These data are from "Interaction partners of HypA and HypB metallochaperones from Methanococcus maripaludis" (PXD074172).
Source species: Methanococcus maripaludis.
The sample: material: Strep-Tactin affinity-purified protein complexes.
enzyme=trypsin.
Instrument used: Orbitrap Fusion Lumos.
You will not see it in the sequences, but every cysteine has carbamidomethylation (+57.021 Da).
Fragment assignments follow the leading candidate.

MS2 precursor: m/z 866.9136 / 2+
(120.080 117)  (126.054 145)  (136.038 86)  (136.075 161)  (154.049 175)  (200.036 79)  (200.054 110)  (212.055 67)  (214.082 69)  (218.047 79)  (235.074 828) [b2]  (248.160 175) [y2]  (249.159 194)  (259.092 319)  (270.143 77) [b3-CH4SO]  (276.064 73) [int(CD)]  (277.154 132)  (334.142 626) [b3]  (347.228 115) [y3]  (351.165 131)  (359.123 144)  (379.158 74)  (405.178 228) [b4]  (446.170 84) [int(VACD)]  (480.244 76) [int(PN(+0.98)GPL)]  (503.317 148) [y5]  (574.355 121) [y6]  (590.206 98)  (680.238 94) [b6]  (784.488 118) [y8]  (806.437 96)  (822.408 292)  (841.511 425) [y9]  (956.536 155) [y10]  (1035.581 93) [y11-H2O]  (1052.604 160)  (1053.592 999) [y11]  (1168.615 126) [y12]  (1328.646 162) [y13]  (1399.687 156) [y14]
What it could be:
1. SM(+15.99)VACDPN(+0.98)GPLAGVVTK: 99%
Calculated monoisotopic mass: 1731.8172 Da
Error: -2.6 ppm
Bonds covered: 12 of 16
From protein: Elongation factor 2 (fusA, Q6LXI2)
Protein positions: 282-298
Precursor neutral mass: 1731.813 Da
Residues whose order the peaks leave open: S1-M2, P10-L11, G13-V14, T16-K17